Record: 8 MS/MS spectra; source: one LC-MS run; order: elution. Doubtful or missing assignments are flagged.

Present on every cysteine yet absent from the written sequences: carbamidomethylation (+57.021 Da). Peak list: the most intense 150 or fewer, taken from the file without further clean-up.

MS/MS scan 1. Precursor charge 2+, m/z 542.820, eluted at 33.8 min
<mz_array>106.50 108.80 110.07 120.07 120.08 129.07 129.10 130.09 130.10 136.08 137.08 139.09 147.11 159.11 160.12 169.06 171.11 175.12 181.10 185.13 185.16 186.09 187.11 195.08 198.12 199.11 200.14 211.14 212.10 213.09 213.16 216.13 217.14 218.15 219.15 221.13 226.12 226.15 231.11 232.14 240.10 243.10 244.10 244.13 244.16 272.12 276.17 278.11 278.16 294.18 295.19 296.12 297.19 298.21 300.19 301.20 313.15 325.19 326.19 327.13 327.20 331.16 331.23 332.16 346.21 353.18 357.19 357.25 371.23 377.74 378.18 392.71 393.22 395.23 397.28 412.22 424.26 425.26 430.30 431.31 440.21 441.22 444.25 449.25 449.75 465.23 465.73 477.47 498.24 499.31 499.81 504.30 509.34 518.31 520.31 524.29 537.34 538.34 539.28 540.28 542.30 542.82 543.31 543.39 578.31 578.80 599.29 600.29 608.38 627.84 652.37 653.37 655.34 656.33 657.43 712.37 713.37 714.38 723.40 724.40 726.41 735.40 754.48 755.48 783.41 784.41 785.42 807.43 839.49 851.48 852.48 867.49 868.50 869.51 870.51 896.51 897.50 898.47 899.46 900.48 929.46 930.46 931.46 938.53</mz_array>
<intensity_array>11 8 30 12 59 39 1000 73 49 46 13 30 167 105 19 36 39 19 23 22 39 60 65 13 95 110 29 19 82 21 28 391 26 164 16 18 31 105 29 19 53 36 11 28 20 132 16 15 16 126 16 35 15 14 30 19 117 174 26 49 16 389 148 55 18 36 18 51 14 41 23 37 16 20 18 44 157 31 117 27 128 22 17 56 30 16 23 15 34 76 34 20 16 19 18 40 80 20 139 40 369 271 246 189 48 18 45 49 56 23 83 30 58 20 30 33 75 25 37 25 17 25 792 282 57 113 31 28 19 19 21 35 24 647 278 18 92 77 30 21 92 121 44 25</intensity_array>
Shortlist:
1. KSSNLTLPPK (weak)
2. SKSNLTLPPK (very weak)
Precursor neutral mass: 1083.625 Da
Peak identities (best match): y1 147.11; y2 244.16; y8 869.51; b2 216.13; b9 938.53; y1-H2O 129.10; y1-NH3 130.09; y2-H2O 226.15; y5-H2O 537.34; y8-NH3 852.48; b2-H2O 198.12; b2-NH3 199.11; b7-H2O 726.41; parent^2+ 542.82; y1-H2O 13C 130.10; b2 13C 217.14; y5-H2O 13C 538.34; y8 13C 870.51

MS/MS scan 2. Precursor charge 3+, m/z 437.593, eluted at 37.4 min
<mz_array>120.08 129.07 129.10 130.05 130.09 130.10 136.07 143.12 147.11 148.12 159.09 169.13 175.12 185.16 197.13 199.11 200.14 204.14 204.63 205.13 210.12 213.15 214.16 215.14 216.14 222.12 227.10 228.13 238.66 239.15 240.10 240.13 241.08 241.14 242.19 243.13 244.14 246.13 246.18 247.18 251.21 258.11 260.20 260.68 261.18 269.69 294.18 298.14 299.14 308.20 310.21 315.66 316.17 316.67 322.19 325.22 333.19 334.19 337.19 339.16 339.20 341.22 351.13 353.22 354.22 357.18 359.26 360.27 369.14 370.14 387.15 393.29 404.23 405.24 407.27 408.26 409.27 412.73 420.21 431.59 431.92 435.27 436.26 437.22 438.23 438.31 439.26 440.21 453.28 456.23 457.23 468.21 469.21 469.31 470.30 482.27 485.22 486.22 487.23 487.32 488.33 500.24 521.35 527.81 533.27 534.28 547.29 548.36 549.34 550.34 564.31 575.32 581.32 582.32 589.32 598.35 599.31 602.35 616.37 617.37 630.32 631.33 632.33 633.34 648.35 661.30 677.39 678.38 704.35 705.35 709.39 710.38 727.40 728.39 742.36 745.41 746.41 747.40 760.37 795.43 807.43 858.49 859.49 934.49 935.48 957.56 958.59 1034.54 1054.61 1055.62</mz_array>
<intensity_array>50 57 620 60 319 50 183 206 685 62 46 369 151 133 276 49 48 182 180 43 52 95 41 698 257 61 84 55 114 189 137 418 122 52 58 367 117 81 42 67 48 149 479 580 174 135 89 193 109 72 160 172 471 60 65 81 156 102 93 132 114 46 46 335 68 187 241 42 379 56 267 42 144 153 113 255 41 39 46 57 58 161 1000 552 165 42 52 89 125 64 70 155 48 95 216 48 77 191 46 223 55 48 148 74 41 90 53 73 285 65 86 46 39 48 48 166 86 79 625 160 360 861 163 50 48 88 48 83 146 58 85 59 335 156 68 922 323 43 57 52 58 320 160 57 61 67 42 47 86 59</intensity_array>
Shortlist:
1. QKPVLEEQVIK (very strong)
Intensity explained: 44%; Bonds covered: 9 of 10; Precursor neutral mass: 1309.757 Da
Peak identities: y1 147.11; y2 260.20; y3 359.26; y4 487.32; y5 616.37; y6 745.41; y7 858.49; y8 957.56; y9 1054.61; y9^2+ 527.81; b4 453.28; b7^2+ 412.73; y1-H2O 129.10; y1-NH3 130.09; y2-H2O 242.19; y4-H2O 469.31; y4-NH3 470.30; y5-H2O 598.35; y6-H2O 727.40; b2-H2O 239.15; b2-NH3 240.13; b2-H2O^2+ 120.08; b3-NH3 337.19; b4-H2O 435.27; b5-H2O 548.36; b5-NH3 549.34; b6-H2O 677.39; b6-NH3 678.38; b6-H2O^2+ 339.20; b7-NH3 807.43; b8-H2O 934.49; b8-NH3 935.48; b9-NH3 1034.54; parent-H2O^3+ 431.59; internal PVL 310.21; internal KPV 325.22; internal EQV-H2O 339.16; internal QVI 341.22; internal EQV 357.18; internal EEQ-H2O 369.14; internal EEQ 387.15; internal KPVL 438.31; internal PVLE 439.26; internal EEQV 486.22; internal LEEQ 500.24; y1-H2O 13C 130.10; y1 13C 148.12; b2-NH3 13C 241.14; y3 13C 360.27; internal EEQ-H2O 13C 370.14; parent-H2O^3+ 13C 431.92; y4 13C 488.33; b5-NH3 13C 550.34; y5 13C 617.37; y6-H2O 13C 728.39; y6 13C 746.41; y7 13C 859.49; y9 13C 1055.62

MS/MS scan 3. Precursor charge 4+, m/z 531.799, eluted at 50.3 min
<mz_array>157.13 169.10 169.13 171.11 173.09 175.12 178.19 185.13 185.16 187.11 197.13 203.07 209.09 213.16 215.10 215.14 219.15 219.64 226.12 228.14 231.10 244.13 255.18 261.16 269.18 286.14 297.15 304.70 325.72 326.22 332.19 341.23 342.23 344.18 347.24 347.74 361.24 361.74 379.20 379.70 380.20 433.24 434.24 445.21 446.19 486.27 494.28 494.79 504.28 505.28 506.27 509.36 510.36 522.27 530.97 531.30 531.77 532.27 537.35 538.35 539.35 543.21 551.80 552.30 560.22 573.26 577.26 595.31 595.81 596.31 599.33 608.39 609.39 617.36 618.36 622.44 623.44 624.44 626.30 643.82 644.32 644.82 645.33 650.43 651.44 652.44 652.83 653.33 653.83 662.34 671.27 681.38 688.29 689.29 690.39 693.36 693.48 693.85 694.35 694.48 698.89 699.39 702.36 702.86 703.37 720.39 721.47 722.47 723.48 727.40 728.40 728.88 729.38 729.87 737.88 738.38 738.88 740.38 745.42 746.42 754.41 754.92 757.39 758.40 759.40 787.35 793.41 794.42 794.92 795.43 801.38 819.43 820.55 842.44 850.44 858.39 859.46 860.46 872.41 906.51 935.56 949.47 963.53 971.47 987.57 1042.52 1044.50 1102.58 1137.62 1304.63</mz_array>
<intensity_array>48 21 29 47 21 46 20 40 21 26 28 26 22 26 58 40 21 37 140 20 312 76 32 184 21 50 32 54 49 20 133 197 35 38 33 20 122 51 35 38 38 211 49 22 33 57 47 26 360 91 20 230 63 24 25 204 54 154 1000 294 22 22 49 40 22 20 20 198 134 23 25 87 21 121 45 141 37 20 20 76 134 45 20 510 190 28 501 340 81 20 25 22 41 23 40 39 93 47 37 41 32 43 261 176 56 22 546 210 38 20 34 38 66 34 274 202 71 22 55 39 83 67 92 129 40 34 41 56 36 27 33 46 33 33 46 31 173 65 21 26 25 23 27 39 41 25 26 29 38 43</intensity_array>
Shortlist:
1. ARIPVIAVDSDKNQLATANK (very strong)
Intensity explained: 79%; Bonds covered: 17 of 19; Precursor neutral mass: 2123.167 Da
Peak identities: y2 261.16; y3 332.19; y4 433.24; y5 504.28; y6 617.36; y7 745.42; y8 859.46; y9 987.57; y9^2+ 494.28; y10 1102.58; y10^2+ 551.80; y11^2+ 595.31; y12 1304.63; y12^2+ 652.83; y13^2+ 702.36; y14^2+ 737.88; y15^2+ 794.42; b2 228.14; b3 341.23; b4^2+ 219.64; b5 537.35; b5^2+ 269.18; b6 650.43; b6^2+ 325.72; b7 721.47; b7^2+ 361.24; b8 820.55; b9 935.56; b11 1137.62; b13^2+ 690.39; b14^2+ 754.41; y2-NH3 244.13; y5-H2O 486.27; y7-H2O 727.40; y7-NH3 728.40; y8-NH3 842.44; y12-H2O^2+ 643.82; y12-NH3^2+ 644.32; y13-H2O^2+ 693.36; y13-NH3^2+ 693.85; y14-H2O^2+ 728.88; b13-H2O^2+ 681.38; a5 509.36; a6 622.44; a7 693.48; internal IA-CO 157.13; internal PV-CO 169.13; internal AV 171.11; internal AT 173.09; internal IA 185.13; internal VI-CO 185.16; internal VD-CO 187.11; internal PV 197.13; internal DS 203.07; internal VI 213.16; internal VD 215.10; internal AVD 286.14; internal SDKN 445.21; internal DSDK 446.19; b6^2+ 13C 326.22; b3 13C 342.23; b7^2+ 13C 361.74; y4 13C 434.24; y9^2+ 13C 494.79; y5 13C 505.28; a5 13C 510.36; b5 13C 538.35; b5 13C2 539.35; y10^2+ 13C 552.30; y11^2+ 13C 595.81; y11^2+ 13C2 596.31; y6 13C 618.36; a6 13C 623.44; a6 13C2 624.44; y12-NH3^2+ 13C 644.82; b6 13C 651.44; b6 13C2 652.44; y12^2+ 13C 653.33; y12^2+ 13C2 653.83; y13-NH3^2+ 13C 694.35; a7 13C 694.48; y13^2+ 13C 702.86; y13^2+ 13C2 703.37; b7 13C 722.47; b7 13C2 723.48; y14-H2O^2+ 13C 729.38; y14^2+ 13C 738.38; y14^2+ 13C2 738.88; y7 13C 746.42; b14^2+ 13C 754.92; y15^2+ 13C 794.92; y15^2+ 13C2 795.43; y8 13C 860.46

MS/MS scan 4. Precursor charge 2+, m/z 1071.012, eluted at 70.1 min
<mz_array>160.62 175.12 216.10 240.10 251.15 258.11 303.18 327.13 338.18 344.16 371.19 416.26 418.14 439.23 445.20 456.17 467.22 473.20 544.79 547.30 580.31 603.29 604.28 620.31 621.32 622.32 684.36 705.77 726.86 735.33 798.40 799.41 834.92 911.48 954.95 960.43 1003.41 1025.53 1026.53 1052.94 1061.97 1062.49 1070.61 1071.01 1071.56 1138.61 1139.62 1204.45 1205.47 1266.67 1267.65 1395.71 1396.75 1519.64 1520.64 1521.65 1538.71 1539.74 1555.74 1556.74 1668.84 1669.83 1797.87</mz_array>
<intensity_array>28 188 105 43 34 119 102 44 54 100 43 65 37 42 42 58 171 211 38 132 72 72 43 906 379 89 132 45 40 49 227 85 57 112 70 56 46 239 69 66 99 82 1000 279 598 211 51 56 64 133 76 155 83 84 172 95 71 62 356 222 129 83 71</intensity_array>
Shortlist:
1. SQQEICEQLNINHMIQR (very strong)
Intensity explained: 45%; Bonds covered: 15 of 16; Precursor neutral mass: 2140.009 Da
Peak identities: y1 175.12; y2 303.18; y3 416.26; y4 547.30; y5 684.36; y6 798.40; y7 911.48; y8 1025.53; y9 1138.61; y10 1266.67; y11 1395.71; y12 1555.74; y13 1668.84; y13^2+ 834.92; y14 1797.87; b2 216.10; b3 344.16; b4 473.20; b8 1003.41; y12-NH3 1538.71; y15-NH3^2+ 954.95; b3-NH3 327.13; b4-NH3 456.17; parent^2+ 1071.01; internal QE-H2O 240.10; internal QE 258.11; internal QEI 371.19; internal CEQ 418.14; y6 13C 799.41; y8 13C 1026.53; y9 13C 1139.62; y12 13C 1556.74

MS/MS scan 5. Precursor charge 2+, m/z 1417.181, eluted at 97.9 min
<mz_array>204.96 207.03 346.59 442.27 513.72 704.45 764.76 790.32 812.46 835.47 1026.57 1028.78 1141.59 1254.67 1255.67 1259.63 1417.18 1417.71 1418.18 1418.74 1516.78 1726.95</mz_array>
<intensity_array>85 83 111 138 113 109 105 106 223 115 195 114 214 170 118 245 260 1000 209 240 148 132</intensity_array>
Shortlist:
1. GSGDPSSSSSSGNPLVYLDVDANGKPLGR (strong)
Intensity explained: 32%; Bonds covered: 7 of 28; Precursor neutral mass: 2832.347 Da
Peak identities: y4 442.27; y8 812.46; y10 1026.57; y11 1141.59; y12 1254.67; y14 1516.78; y16 1726.95; y12 13C 1255.67

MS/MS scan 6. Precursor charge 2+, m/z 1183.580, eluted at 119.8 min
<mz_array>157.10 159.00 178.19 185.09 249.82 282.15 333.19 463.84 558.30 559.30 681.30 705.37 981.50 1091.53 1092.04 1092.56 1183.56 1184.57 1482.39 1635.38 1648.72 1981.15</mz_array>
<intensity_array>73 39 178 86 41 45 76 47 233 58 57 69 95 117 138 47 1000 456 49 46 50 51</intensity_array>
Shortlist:
1. SPPPACASGAGPADQLALFPQWK (strong)
Intensity explained: 27%; Bonds covered: 6 of 22; Precursor neutral mass: 2365.145 Da
Peak identities: y2 333.19; y4 558.30; y5 705.37; y21^2+ 1091.53; b2 185.09; b3 282.15; b7 681.30; a2 157.10; y4 13C 559.30

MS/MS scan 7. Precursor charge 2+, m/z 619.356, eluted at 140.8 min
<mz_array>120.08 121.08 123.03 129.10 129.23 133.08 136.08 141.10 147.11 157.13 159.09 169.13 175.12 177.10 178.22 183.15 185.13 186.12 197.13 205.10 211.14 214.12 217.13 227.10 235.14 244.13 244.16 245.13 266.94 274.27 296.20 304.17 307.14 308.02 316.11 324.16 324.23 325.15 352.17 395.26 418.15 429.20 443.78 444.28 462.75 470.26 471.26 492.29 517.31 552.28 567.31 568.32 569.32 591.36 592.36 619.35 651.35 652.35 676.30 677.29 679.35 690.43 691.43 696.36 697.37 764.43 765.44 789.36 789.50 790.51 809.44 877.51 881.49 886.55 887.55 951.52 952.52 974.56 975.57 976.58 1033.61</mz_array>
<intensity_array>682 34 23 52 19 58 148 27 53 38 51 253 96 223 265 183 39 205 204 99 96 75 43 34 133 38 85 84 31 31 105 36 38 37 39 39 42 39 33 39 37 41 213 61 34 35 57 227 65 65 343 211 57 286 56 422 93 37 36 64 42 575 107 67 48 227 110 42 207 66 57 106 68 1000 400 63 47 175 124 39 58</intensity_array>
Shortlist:
1. GFFPVVVGFIR (very strong)
Intensity explained: 53%; Bonds covered: 7 of 10; Precursor neutral mass: 1236.697 Da
Peak identities: y1 175.12; y4 492.29; y5 591.36; y6 690.43; y7 789.50; y8 886.55; y8^2+ 443.78; y9 1033.61; y9^2+ 517.31; b2 205.10; b3 352.17; a2 177.10; internal PV-CO 169.13; internal PV 197.13; internal FP-CO 217.13; internal FP 245.13; internal PVV 296.20; internal VGF 304.17; internal PVVV 395.26; imm. F 120.08; imm. F 13C 121.08; y8^2+ 13C 444.28; y5 13C 592.36; y6 13C 691.43; y7 13C 790.51; y8 13C 887.55
Probable second peptide in the scan: NVFDEAILAALEPPEPK (3+), giving y1 147.11; b2 214.12; y2 244.16; y4 470.26; y5 567.31; y6 696.36; y7 809.44; y9 951.52

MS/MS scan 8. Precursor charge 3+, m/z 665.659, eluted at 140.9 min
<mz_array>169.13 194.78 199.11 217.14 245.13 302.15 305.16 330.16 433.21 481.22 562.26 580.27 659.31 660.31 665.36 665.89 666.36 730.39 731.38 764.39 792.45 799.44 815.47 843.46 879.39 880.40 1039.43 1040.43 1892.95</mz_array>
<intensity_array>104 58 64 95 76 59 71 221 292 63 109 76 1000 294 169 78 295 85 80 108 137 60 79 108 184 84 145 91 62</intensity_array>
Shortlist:
1. LMGILSDLLCGYPEGGGSR (very strong)
Intensity explained: 65%; Bonds covered: 9 of 18; Precursor neutral mass: 1993.955 Da
Peak identities: y5 433.21; y6 562.26; y7 659.31; y7^2+ 330.16; y9 879.39; y10 1039.43; b2 245.13; b3 302.15; b7 730.39; b8 843.46; a2 217.14; a8 815.47; y7 13C 660.31; y10 13C 1040.43

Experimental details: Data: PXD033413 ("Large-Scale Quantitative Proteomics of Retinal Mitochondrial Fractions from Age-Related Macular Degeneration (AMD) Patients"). Origin (species): Homo sapiens. Label-free quantitative proteomics of organelle (mitochondria)-enriched fractions of retinal pigment epithelium from human donor eyes, comparing donors without AMD (Minnesota Grading System stage 1) with donors with early AMD (stage 2). The aim is to find dysregulation of the RPE mitochondrial proteome during the transition from healthy aging to early AMD. Sample details: material: retinal pigment epithelium, organelle-enriched fraction; clinical group: no AMD (Minnesota Grading System stage 1). Digest: trypsin. The data come from Orbitrap Fusion Lumos.